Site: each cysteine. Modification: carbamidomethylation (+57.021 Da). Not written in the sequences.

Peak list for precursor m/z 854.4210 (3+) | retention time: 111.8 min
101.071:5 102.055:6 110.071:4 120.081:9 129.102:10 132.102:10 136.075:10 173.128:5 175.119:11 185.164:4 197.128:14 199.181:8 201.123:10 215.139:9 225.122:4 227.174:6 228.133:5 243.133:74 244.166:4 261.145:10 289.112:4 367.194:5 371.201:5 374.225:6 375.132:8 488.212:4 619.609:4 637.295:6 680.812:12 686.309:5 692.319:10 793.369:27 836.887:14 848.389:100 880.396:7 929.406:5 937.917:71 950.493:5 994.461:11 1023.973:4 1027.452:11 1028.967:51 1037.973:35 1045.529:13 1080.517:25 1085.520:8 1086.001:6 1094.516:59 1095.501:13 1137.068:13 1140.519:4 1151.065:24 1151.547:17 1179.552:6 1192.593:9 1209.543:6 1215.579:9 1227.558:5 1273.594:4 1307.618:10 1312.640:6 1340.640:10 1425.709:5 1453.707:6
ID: VRDYAQDPGRDSPQSSDISLLEL, high, 99%
Modifications: none
Matched intensity: 69%
Backbone bonds with an ion: 13 of 22
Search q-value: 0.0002
From protein: Histocompatibility 2, Q region locus 2 (H2-Q2, Q4KN81)
Species: Mus musculus
Observed mass: 2560.241 Da
Stretches of unproven order: V1-D3, Y4-D7, P8-D11, P13-Q14
Peak identities: y1 = 132.102 | y2 = 261.145 | y3 = 374.225 | b3 = 371.201 | b7 = 848.389 | b11 = 1273.594 | b11(2+) = 637.295 | b12(2+) = 680.812 | b14(2+) = 793.369 | b15(2+) = 836.887 | b16(2+) = 880.396 | b17(2+) = 937.917 | b18(2+) = 994.461 | b19(2+) = 1037.973 | b20(2+) = 1094.516 | b21(2+) = 1151.065 | b22(2+) = 1215.579 | y2-18 = 243.133 | b2-17(2+) = 120.081 | b17-17(2+) = 929.406 | b19-18(2+) = 1028.967 | b20-18(2+) = 1085.520 | b20-17(2+) = 1086.001 | internal-IS-28 = 173.128 | internal-LL-28 = 199.181 | internal-IS = 201.123 | internal-LL = 227.174 | Imm-Q = 101.071 | Imm-E = 102.055 | Imm-Y = 136.075

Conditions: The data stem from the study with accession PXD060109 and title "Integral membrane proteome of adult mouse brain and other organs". This one is from Mus musculus. Sample details: genotype: wild type; material: intestine; extract: integral membrane fraction (carbonate-extracted); time: adult. The digestion used trypsin.